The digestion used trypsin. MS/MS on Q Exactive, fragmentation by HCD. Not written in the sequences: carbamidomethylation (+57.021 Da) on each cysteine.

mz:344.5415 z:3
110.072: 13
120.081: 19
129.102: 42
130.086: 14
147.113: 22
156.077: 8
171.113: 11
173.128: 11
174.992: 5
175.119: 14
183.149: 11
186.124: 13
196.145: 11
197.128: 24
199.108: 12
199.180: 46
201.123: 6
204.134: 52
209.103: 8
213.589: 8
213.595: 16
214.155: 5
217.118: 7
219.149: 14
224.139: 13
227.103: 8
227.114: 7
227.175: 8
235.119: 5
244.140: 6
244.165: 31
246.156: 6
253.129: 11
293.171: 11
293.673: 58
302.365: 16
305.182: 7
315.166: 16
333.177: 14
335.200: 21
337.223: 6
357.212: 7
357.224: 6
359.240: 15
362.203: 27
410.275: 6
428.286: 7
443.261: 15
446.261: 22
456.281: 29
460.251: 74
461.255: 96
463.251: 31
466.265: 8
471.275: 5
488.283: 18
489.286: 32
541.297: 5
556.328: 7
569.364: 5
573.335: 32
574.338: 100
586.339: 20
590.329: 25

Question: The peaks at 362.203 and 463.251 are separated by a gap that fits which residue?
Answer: Between the peaks lies a gap of 101.048, matching threonine (T), for which the residue mass is 101.048.

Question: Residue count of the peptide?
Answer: Peptide length = 10 residues.

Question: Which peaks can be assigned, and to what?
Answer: y1-H2O = 129.102 | y1-NH3 = 130.086 | y1 = 147.113 | y2-H2O = 186.124 | y2 = 204.134 | y3 = 305.182 | b3 = 357.212 | y4 = 362.203 | a4 = 428.286 | b4 = 456.281 | y5 = 463.251 | b5 = 569.364

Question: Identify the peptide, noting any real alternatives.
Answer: KVEVITGTGK
Probability: 99%

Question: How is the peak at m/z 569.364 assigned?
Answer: Peak m/z 569.364 -> b5: the first 5 residues (KVEVI), charge 1+.